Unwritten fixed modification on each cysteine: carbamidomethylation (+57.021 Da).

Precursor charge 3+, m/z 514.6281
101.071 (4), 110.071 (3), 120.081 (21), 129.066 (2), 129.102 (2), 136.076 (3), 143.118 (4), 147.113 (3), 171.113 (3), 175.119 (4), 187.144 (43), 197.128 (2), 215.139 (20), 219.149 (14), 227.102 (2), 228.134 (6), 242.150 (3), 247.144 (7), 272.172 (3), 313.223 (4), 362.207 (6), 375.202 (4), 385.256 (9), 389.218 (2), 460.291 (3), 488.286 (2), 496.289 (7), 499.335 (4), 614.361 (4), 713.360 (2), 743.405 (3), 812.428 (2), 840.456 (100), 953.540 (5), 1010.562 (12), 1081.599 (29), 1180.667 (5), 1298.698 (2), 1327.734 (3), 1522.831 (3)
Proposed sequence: TLFVAGLPEDVKPR
Match confidence: almost certain
PTMs: none; Monoisotopic mass: 1540.8613 Da; Precursor error: +0.7 ppm; Intensity explained: 87%; Bond coverage: 11 of 13; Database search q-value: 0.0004; Protein match: U2 small nuclear ribonucleoprotein B'' isoform X1 (LOC107797132, A0A1S4AFS6); Protein positions: 73-86; Measured neutral mass: 1540.862 Da; Residues whose order the peaks leave open: T1-L2, V11-K12
Marked peaks: 101.07 = AG-CO internal | 120.08 = F immonium | 129.07 = AG internal | 143.12 = VA-CO internal | 171.11 = VA internal | 175.12 = y(1) | 187.14 = a(2) | 197.13 = b(2)-H2O | 215.14 = b(2) | 219.15 = FV-CO internal | 227.10 = PE internal | 228.13 = VAG internal | 242.15 = AGL internal | 247.14 = FV internal | 272.17 = y(2) | 362.21 = b(3) | 375.20 = FVAG internal | 499.34 = y(4) | 614.36 = y(5) | 743.41 = y(6) | 840.46 = y(7) | 953.54 = y(8) | 1010.56 = y(9) | 1081.60 = y(10) | 1180.67 = y(11) | 1327.73 = y(12)

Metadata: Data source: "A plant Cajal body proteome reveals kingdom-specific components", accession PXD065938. Sampled organism(s): Nicotiana benthamiana. Proteolytic enzyme: trypsin. These are deconvoluted peaks, so an ion of higher charge, the precursor included, can appear at its 1+ m/z.